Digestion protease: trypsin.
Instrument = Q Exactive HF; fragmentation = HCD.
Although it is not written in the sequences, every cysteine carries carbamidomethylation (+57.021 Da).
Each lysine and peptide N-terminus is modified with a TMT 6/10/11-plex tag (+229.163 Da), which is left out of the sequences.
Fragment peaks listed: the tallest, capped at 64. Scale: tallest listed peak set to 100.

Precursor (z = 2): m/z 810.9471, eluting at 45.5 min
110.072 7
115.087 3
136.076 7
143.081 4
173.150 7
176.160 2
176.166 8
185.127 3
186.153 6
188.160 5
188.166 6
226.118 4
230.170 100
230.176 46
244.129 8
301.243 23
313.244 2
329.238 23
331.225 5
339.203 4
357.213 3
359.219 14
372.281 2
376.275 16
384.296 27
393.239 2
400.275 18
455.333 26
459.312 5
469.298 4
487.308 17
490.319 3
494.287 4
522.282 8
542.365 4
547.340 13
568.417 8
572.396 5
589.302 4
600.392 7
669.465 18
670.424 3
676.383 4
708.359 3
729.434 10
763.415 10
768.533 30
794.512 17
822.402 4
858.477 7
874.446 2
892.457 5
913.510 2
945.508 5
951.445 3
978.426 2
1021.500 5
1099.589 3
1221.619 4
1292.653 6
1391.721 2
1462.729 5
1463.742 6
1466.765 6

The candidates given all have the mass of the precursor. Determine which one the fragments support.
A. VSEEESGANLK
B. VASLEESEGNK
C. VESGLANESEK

It's B: VASLEESEGNK.

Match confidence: near certain, 99%
Annotation: intact tag 230.170 | a(1) 301.243 | b(1) 329.238 | a(2) 372.281 | y(1) 376.275 | b(2) 400.275 | a(3) 459.312 | b(3)-H2O 469.298 | b(3) 487.308 | y(2) 490.319 | y(3) 547.340 | a(4) 572.396 | b(4) 600.392 | y(4) 676.383 | b(5) 729.434 | y(5) 763.415 | b(6) 858.477 | y(6)-H2O 874.446 | y(6) 892.457 | b(7) 945.508 | y(7) 1021.500 | y(9) 1221.619 | y(10) 1292.653